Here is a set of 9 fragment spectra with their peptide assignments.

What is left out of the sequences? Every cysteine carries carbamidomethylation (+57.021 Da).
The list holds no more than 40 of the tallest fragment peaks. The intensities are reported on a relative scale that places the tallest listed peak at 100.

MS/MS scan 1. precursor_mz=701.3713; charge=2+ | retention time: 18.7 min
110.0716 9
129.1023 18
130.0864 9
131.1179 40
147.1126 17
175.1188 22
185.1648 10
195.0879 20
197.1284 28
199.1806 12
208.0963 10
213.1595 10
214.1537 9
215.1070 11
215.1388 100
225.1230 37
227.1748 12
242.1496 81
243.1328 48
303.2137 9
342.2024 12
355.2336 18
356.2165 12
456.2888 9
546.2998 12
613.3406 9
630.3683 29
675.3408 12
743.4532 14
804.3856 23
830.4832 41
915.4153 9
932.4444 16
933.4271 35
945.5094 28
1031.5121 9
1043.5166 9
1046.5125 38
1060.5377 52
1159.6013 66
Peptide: LQLLEEENKER picked at isotope +1
How sure: high, 90%
Modified residues: none
From protein: Mitochondrial fission factor (MFF, Q9GZY8)
Measured neutral mass: 1400.728 Da (M+1 peak)
Residues whose order the peaks leave open: L1-Q2, N8-E10
Fragment ions:
| m/z | ion |
|---|---|
| 175.1188 | y1 |
| 546.2998 | y4 |
| 675.3408 | y5 |
| 804.3856 | y6 |
| 933.4271 | y7 |
| 1046.5125 | y8 |
| 1159.6013 | y9 |
| 242.1496 | b2 |
| 355.2336 | b3 |
| 915.4153 | y7-H2O |
| 225.1230 | b2-NH3 |
| 214.1537 | a2 |
| 356.2165 | internal LLE |

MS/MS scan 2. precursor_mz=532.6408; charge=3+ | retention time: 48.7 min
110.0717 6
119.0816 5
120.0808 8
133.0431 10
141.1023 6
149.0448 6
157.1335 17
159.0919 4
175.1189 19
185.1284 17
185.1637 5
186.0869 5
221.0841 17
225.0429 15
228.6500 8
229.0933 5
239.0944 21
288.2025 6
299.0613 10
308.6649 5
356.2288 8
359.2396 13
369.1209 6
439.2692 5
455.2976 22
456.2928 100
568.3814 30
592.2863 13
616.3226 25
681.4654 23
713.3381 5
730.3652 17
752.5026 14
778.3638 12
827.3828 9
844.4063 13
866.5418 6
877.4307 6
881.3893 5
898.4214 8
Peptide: (+43.01)-AKLVILANNCPALR
How sure: very high, 99%
Modified residues: carbamylation on the N-terminus
From protein: Large ribosomal subunit protein eL30 (RPL30, P62888)
Measured neutral mass: 1594.901 Da
Residues whose order the peaks leave open: A1-L3
Fragment ions:
| m/z | ion |
|---|---|
| 175.1189 | y1 |
| 288.2025 | y2 |
| 359.2396 | y3 |
| 456.2928 | y4 |
| 228.6500 | y4++ |
| 616.3226 | y5 |
| 308.6649 | y5++ |
| 730.3652 | y6 |
| 844.4063 | y7 |
| 356.2288 | b3 |
| 455.2976 | b4 |
| 568.3814 | b5 |
| 681.4654 | b6 |
| 752.5026 | b7 |
| 866.5418 | b8 |
| 439.2692 | y4-NH3 |
| 713.3381 | y6-NH3 |
| 827.3828 | y7-NH3 |
| 898.4214 | y8-NH3 |
| 157.1335 | internal LA-CO |
| 185.1284 | internal LA |
| 186.0869 | internal AN |
| 229.0933 | internal NN |
| 133.0431 | imm. C(cam) |

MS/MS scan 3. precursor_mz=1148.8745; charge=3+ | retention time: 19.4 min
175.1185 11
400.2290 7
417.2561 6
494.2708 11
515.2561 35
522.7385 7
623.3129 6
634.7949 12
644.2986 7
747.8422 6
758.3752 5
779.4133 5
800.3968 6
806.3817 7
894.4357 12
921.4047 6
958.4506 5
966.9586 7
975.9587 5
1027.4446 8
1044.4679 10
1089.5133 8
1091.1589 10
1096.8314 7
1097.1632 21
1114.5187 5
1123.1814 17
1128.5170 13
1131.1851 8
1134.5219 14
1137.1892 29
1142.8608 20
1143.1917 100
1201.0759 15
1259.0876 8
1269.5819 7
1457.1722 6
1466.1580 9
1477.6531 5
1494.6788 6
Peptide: SVGRDEREDITHTYKYPEGSSEEREAFTR
How sure: high, 90%
Modified residues: none
From protein: Protein-glutamine gamma-glutamyltransferase 2 (TGM2, P21980)
Measured neutral mass: 3443.602 Da
Residues whose order the peaks leave open: S1-R4, E8-D9, I10-K15, P17-E18, G19-E23, A26-T28
Fragment ions:
| m/z | ion |
|---|---|
| 175.1185 | y1 |
| 494.2708 | y4 |
| 623.3129 | y5 |
| 779.4133 | y6 |
| 634.7949 | y11++ |
| 1494.6788 | y13 |
| 747.8422 | y13++ |
| 1201.0759 | y20++ |
| 400.2290 | b4 |
| 515.2561 | b5 |
| 644.2986 | b6 |
| 800.3968 | b7 |
| 1044.4679 | b9 |
| 522.7385 | b9++ |
| 894.4357 | b15++ |
| 975.9587 | b16++ |
| 1477.6531 | y13-NH3 |
| 1457.1722 | y24-NH3++ |
| 1027.4446 | b9-NH3 |
| 966.9586 | b16-H2O++ |
| 1142.8608 | parent-H2O+++ |
| 1143.1917 | parent-NH3+++ |

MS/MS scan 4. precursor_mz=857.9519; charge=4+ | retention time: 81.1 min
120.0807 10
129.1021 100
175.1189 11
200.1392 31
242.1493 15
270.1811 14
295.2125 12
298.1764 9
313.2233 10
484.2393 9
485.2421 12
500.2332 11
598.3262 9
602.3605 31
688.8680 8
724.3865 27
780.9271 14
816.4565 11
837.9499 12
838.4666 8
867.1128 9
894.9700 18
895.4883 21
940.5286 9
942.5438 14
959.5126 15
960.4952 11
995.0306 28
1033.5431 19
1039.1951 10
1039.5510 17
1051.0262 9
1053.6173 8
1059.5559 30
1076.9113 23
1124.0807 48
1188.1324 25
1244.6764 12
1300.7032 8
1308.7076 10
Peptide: AKLQEEIQLKEEAENNLAAFRADVDAATLAR picked at isotope +1
How sure: high, 90%
Modified residues: none
From protein: Desmin (DES, P17661)
Measured neutral mass: 3427.778 Da (M+1 peak)
Residues whose order the peaks leave open: A1-K2, Q4-E14, A19-D23, V24-D25, A26-A30
Fragment ions:
| m/z | ion |
|---|---|
| 175.1189 | y1 |
| 602.3605 | y6 |
| 816.4565 | y8 |
| 688.8680 | y13++ |
| 724.3865 | y14++ |
| 780.9271 | y15++ |
| 837.9499 | y16++ |
| 894.9700 | y17++ |
| 1039.1951 | y28+++ |
| 200.1392 | b2 |
| 313.2233 | b3 |
| 1051.0262 | y20-NH3++ |
| 295.2125 | b3-H2O |
| 500.2332 | internal LQEE |
| 120.0807 | imm. F |

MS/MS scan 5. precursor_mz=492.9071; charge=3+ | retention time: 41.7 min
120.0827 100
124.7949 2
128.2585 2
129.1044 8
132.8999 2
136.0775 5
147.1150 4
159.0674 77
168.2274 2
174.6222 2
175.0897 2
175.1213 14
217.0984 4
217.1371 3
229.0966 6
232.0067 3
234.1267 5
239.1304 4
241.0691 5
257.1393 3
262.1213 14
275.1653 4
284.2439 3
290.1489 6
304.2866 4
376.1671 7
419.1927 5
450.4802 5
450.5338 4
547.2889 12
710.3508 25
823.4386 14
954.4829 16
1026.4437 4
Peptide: FNNFMLYKEDR
How sure: very high, 99%
Modified residues: none
Measured neutral mass: 1475.699 Da
Residues whose order the peaks leave open: F1-N2
Fragment ions:
| m/z | ion |
|---|---|
| 175.1213 | y1 |
| 290.1489 | y2 |
| 419.1927 | y3 |
| 547.2889 | y4 |
| 710.3508 | y5 |
| 823.4386 | y6 |
| 954.4829 | y7 |
| 262.1213 | b2 |
| 376.1671 | b3 |
| 234.1267 | a2 |
| 229.0966 | internal NN |
| 120.0827 | imm. F |
| 136.0775 | imm. Y |

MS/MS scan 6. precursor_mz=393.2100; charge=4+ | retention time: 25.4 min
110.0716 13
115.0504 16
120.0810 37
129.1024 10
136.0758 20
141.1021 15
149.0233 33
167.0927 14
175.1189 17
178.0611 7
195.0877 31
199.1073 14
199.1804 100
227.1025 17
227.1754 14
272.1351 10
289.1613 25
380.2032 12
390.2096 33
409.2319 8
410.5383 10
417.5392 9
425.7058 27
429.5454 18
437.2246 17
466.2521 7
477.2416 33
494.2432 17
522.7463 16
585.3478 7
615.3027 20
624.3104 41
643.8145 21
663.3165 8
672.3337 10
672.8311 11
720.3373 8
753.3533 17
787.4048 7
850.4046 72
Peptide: (+43.01)-ALIGKGHPEFSTNR
How sure: very high, 99%
Modified residues: carbamylation on the N-terminus
From protein: Ubiquitin carboxyl-terminal hydrolase 5 (USP5, P45974)
Measured neutral mass: 1568.811 Da
Residues whose order the peaks leave open: G4-K5, G6-H7
Fragment ions:
| m/z | ion |
|---|---|
| 175.1189 | y1 |
| 289.1613 | y2 |
| 390.2096 | y3 |
| 477.2416 | y4 |
| 624.3104 | y5 |
| 753.3533 | y6 |
| 850.4046 | y7 |
| 425.7058 | y7++ |
| 522.7463 | y9++ |
| 615.3027 | y11++ |
| 410.5383 | y11+++ |
| 115.0504 | b1 |
| 272.1351 | y2-NH3 |
| 167.0927 | internal GH-CO |
| 195.0877 | internal GH |
| 199.1073 | internal PE-CO |
| 199.1804 | internal LI-CO |
| 227.1025 | internal PE |
| 227.1754 | internal LI |
| 380.2032 | internal GKGH |
| 110.0716 | imm. H |
| 120.0810 | imm. F |

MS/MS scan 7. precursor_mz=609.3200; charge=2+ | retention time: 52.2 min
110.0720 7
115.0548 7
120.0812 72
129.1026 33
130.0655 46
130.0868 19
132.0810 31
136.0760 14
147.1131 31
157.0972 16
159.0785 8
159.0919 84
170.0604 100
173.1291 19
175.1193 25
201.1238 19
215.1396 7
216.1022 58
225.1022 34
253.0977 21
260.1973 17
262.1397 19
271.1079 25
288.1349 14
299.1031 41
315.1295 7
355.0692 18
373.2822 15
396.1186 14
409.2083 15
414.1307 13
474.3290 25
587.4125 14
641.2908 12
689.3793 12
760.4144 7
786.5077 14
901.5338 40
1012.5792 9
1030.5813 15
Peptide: WEDAQITLLK picked at isotope +1
How sure: high, 90%
Modified residues: none
From protein: Sorting nexin-2 (SNX2, O60749)
Measured neutral mass: 1216.625 Da (M+1 peak)
Residues whose order the peaks leave open: A4-Q5
Fragment ions:
| m/z | ion |
|---|---|
| 147.1131 | y1 |
| 260.1973 | y2 |
| 373.2822 | y3 |
| 474.3290 | y4 |
| 587.4125 | y5 |
| 786.5077 | y7 |
| 901.5338 | y8 |
| 1030.5813 | y9 |
| 129.1026 | y1-H2O |
| 130.0868 | y1-NH3 |
| 1012.5792 | y9-H2O |
| 288.1349 | a2 |
| 315.1295 | internal DAQ |
| 159.0919 | imm. W |

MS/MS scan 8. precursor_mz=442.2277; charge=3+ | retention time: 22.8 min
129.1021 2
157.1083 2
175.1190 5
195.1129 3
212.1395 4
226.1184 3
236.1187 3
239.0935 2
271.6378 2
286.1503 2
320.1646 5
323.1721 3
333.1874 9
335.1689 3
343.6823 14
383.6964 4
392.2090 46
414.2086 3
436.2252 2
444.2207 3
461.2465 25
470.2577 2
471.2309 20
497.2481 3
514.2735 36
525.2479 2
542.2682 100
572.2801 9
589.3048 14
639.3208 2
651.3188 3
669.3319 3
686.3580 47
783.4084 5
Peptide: RQEGAPPQQSAR
How sure: very high, 99%
Modified residues: none
From protein: Cortistatin (CORT, O00230)
Measured neutral mass: 1323.661 Da
Residues whose order the peaks leave open: R1-E3, S10-A11
Fragment ions:
| m/z | ion |
|---|---|
| 175.1190 | y1 |
| 333.1874 | y3 |
| 461.2465 | y4 |
| 589.3048 | y5 |
| 686.3580 | y6 |
| 343.6823 | y6++ |
| 783.4084 | y7 |
| 392.2090 | y7++ |
| 414.2086 | b3 |
| 471.2309 | b4 |
| 236.1187 | b4++ |
| 542.2682 | b5 |
| 271.6378 | b5++ |
| 639.3208 | b6 |
| 320.1646 | b6++ |
| 157.1083 | y1-H2O |
| 444.2207 | y4-NH3 |
| 572.2801 | y5-NH3 |
| 286.1503 | y5-H2O++ |
| 669.3319 | y6-NH3 |
| 335.1689 | y6-NH3++ |
| 383.6964 | y7-NH3++ |
| 514.2735 | a5 |
| 436.2252 | parent-H2O+++ |
| 195.1129 | internal PP |
| 226.1184 | internal PQ |
| 323.1721 | internal PPQ |

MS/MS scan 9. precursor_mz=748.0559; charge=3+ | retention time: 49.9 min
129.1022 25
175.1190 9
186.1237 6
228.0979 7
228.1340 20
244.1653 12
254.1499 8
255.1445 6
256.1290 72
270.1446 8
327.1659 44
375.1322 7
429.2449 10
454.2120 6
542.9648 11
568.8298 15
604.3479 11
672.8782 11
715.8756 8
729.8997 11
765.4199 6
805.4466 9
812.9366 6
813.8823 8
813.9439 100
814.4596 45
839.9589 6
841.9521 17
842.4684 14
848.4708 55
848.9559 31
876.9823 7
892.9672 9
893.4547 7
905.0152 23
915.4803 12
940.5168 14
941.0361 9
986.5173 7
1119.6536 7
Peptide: (+43.01)-N(+0.98)LALCPANHAPLREQGAIPR
How sure: high, 85%
Next best: something else [very low, 15%]
Modified residues: carbamylation on the N-terminus and deamidation on N1
From protein: Catenin beta-1 (CTNNB1, P35222)
Measured neutral mass: 2241.146 Da
Residues whose order the peaks leave open: N1-C5, P11-P19
Fragment ions:
| m/z | ion |
|---|---|
| 175.1190 | y1 |
| 568.8298 | y10++ |
| 604.3479 | y11++ |
| 672.8782 | y12++ |
| 729.8997 | y13++ |
| 765.4199 | y14++ |
| 813.9439 | y15++ |
| 255.1445 | y2-NH3 |

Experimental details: This one is from Homo sapiens. Digested with trypsin. Fragmented using HCD.